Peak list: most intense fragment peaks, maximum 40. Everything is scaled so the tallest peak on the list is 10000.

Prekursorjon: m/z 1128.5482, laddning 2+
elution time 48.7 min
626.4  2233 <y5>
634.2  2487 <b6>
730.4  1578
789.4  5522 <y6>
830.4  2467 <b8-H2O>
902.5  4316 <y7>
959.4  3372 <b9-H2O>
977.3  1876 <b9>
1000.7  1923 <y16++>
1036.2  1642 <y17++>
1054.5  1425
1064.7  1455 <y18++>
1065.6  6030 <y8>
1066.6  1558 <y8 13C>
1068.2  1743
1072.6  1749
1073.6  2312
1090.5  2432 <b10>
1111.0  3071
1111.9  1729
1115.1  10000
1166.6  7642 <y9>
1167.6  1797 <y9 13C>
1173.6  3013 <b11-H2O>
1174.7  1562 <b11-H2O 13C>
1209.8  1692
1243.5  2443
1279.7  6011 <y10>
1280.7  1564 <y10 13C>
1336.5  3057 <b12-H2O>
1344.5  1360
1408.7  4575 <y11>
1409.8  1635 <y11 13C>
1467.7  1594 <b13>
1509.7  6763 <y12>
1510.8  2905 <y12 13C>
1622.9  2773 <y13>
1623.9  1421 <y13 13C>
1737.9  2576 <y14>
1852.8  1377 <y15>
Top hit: (cam)-AGAFDDLTELTYLYLDHNK
Conf.: 50%
Other contenders: anything else, 50%
Measured neutral mass: 2255.082 Da

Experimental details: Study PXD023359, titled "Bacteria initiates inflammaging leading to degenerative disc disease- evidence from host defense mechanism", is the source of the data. Sample species: Homo sapiens. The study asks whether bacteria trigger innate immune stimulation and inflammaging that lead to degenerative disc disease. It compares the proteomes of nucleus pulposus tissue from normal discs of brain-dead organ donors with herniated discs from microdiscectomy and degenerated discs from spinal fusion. Protein cleavage by trypsin. The measurements used LTQ Orbitrap Velos as the mass spectrometer and CID for fragmentation. Low-resolution MS/MS; allow 0.5 m/z on fragment masses.